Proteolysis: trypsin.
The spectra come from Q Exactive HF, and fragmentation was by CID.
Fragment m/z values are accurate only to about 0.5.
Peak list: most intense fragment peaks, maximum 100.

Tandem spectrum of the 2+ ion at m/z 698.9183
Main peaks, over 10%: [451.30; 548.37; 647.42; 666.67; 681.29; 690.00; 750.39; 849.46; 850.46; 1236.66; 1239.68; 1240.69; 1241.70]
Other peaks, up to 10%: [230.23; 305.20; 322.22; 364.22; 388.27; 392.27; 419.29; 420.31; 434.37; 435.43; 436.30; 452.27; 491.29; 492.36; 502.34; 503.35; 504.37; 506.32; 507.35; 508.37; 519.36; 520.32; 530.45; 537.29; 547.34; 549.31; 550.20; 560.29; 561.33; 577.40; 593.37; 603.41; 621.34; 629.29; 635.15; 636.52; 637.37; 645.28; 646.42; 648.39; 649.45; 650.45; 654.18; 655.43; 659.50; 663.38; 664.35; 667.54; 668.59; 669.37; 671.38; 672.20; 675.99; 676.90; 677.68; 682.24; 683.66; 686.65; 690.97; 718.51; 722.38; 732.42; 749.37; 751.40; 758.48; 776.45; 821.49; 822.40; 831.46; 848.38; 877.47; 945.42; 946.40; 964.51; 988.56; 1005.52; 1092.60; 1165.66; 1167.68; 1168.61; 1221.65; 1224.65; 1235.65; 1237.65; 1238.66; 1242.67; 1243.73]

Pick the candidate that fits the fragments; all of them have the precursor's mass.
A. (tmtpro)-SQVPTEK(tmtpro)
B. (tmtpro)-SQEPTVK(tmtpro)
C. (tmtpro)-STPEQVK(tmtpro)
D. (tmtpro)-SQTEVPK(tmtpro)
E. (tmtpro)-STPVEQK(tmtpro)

Which one? D, (tmtpro)-SQTEVPK(tmtpro).

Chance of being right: 99%
Marked peaks:
392.27 b1
451.30 y1
452.27 y1 13C
502.34 b2-H2O
520.32 b2
548.37 y2
549.31 y2 13C
603.41 b3-H2O
621.34 b3
647.42 y3
648.39 y3 13C
690.00 precursor-H2O²⁺
722.38 a4
750.39 b4
751.40 b4 13C
776.45 y4
821.49 a5
831.46 b5-H2O
849.46 b5
850.46 b5 13C
877.47 y5
946.40 b6
988.56 y6-NH3
1005.52 y6